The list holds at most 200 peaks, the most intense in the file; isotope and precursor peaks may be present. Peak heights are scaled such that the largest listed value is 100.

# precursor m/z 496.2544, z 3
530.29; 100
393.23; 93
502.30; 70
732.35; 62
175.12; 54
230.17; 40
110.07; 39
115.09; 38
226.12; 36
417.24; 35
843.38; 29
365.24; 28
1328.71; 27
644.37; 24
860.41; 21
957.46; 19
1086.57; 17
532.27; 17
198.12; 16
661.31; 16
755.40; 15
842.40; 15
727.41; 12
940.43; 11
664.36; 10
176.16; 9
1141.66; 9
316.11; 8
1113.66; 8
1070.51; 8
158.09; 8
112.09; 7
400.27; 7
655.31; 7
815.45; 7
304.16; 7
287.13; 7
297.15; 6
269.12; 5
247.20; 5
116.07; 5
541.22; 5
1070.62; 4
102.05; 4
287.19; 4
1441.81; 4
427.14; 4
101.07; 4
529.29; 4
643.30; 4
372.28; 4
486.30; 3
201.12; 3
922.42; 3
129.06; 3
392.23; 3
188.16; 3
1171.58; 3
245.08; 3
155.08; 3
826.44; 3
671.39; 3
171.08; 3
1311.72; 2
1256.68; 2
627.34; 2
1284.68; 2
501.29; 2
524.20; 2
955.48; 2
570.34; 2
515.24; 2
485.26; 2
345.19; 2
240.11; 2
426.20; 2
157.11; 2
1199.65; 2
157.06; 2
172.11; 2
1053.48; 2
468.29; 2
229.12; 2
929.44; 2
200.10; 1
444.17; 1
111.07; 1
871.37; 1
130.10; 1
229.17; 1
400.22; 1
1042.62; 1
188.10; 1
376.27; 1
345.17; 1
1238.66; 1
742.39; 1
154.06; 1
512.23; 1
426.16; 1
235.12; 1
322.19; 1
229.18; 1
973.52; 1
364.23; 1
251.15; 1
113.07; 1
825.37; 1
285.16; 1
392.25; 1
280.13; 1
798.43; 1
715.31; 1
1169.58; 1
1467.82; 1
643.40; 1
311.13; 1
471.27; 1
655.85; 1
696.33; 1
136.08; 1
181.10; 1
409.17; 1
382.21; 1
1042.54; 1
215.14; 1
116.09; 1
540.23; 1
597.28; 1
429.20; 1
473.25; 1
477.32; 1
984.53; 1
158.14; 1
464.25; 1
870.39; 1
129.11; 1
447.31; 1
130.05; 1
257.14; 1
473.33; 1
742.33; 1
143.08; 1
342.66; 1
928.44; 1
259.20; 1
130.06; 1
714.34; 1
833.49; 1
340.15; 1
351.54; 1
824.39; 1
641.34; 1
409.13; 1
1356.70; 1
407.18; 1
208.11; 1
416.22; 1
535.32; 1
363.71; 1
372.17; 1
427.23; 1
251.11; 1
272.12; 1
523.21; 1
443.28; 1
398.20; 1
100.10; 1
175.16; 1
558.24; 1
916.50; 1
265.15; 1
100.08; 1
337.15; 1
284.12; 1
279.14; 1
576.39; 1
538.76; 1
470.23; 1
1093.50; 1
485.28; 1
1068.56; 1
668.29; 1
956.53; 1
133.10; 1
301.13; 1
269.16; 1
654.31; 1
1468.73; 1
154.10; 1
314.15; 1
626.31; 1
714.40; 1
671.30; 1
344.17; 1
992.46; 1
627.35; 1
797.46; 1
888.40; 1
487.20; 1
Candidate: [+229.1629]-YHPQAEDIER 0.99
Mods: a TMT 6/10/11-plex tag on the N-terminus; Formula: C62[13C]4H100N17[15N]O21; Error: -0.1 ppm; Bond coverage: 9 of 9; Protein: Spectrin beta chain (NEMVEDRAFT_v1g165235, A7S1C0); Observed mass: 1485.741 Da; Termini: one end was not made by the enzyme
Assignments:
mz,ion
175.12,y(1)
304.16,y(2)
417.24,y(3)
532.27,y(4)
661.31,y(5)
732.35,y(6)
860.41,y(7)
957.46,y(8)
393.23,b(1)
530.29,b(2)
627.34,b(3)
755.40,b(4)
826.44,b(5)
955.48,b(6)
1070.51,b(7)
157.11,y(1)-H2O
158.09,y(1)-NH3
287.13,y(2)-NH3
400.22,y(3)-NH3
515.24,y(4)-NH3
643.30,y(5)-H2O
714.34,y(6)-H2O
842.40,y(7)-H2O
843.38,y(7)-NH3
940.43,y(8)-NH3
470.23,y(8)-H2O++
538.76,y(9)-H2O++
1053.48,b(7)-NH3
365.24,a(1)
502.30,a(2)
727.41,a(4)
172.11,QA-CO internal
198.12,PQ-CO internal
200.10,QA internal
201.12,DI-CO internal
226.12,PQ internal
229.12,DI internal
235.12,HP internal
245.08,ED internal
297.15,PQA internal
316.11,AED internal
426.20,PQAE internal
429.20,AEDI internal
444.17,QAED internal
487.20,EDIE internal
541.22,PQAED internal
654.31,PQAEDI internal
101.07,Imm-Q
102.05,Imm-E
110.07,Imm-H
112.09,Imm-R-NH3
129.11,Imm-R
136.08,Imm-Y
230.17,tag ion
111.07,Imm-H isotope

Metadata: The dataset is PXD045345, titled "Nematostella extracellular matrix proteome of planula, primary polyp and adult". The sample was taken from Nematostella vectensis. Sample details: material: decellularized mesoglea (extracellular matrix). Proteolytic enzyme: trypsin. The data come from Q Exactive.